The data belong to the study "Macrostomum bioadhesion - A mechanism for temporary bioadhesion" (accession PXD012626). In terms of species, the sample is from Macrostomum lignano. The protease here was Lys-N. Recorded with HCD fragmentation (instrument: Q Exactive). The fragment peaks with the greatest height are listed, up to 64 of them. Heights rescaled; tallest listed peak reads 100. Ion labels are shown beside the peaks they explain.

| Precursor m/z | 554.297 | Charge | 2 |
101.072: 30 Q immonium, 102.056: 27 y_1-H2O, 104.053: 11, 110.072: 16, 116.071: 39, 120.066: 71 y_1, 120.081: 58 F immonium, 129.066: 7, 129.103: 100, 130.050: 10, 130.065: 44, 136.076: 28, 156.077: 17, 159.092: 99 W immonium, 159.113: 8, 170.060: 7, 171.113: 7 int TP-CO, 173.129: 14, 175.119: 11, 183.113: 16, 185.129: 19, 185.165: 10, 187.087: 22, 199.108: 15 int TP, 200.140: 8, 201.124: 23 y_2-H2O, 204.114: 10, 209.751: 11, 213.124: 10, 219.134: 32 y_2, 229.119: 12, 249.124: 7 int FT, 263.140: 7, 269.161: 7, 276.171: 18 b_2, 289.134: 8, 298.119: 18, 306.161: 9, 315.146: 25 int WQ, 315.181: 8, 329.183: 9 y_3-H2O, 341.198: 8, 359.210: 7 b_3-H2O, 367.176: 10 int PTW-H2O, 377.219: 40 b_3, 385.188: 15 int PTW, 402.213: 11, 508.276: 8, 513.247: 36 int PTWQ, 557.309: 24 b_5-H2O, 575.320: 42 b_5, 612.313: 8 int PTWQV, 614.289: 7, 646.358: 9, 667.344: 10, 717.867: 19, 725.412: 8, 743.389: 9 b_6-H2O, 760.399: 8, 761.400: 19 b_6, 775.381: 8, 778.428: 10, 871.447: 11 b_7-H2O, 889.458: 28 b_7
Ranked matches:
1. KFTPTWQVT, near certain
Elemental formula: C53H78N12O14
Theoretical neutral mass: 1106.5760 Da
Cleavages seen: 6 of 8
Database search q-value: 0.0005
Neutral mass: 1106.579 Da
Peptide ends: one end was not made by the enzyme
Residues whose order the peaks leave open: K1-F2, P4-T5